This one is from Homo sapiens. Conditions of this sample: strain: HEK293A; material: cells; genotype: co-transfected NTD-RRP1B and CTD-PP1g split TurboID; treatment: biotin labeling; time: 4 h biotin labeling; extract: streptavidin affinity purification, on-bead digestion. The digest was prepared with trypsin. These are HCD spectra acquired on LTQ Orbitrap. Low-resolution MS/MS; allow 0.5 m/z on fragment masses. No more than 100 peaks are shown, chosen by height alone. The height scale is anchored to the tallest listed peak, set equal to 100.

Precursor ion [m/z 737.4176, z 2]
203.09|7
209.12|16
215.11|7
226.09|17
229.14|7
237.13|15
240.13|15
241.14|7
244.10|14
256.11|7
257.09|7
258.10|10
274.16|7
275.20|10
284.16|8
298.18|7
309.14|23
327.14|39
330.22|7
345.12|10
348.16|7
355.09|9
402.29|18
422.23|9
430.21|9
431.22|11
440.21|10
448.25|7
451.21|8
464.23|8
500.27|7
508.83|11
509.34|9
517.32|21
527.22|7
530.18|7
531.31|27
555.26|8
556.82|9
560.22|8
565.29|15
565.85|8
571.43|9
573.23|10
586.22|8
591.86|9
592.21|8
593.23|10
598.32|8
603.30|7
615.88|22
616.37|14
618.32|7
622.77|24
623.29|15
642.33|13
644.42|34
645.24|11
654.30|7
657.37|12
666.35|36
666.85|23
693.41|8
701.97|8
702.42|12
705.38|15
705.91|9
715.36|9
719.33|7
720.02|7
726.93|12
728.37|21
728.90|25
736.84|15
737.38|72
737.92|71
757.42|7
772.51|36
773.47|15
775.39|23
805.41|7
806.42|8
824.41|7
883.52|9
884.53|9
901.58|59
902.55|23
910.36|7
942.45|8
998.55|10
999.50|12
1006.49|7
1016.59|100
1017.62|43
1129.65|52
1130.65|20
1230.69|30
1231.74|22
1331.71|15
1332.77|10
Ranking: {"AATTLDEKIEKVR": 0.99}
Calculated monoisotopic mass: 1472.8199 Da
Precursor error: +0.5 ppm
Bond coverage: 11 of 12
From protein: Probable ATP-dependent RNA helicase DDX27 (DDX27, Q96GQ7)
Species: Homo sapiens
Observed mass: 1472.821 Da
What each peak is: 226.09 b3-H2O, 244.10 b3, 256.11 y2-H2O, 274.16 y2, 327.14 b4-H2O, 345.12 b4, 402.29 y3, 430.21 a5, 440.21 b5-H2O, 508.83 y8^2, 531.31 y4, 555.26 b6-H2O, 565.29 y9^2, 573.23 b6, 615.88 y10^2, 644.42 y5, 645.24 y5 iso1, 666.35 y11^2, 701.97 y12^2, 702.42 b7, 728.37 precursor-H2O^2, 772.51 y6, 773.47 y6 iso1, 883.52 y7-H2O, 884.53 y7-NH3, 901.58 y7, 902.55 y7 iso1, 998.55 y8-H2O, 1016.59 y8, 1017.62 y8 iso1, 1129.65 y9, 1130.65 y9 iso1, 1230.69 y10, 1231.74 y10 iso1, 1331.71 y11, 1332.77 y11 iso1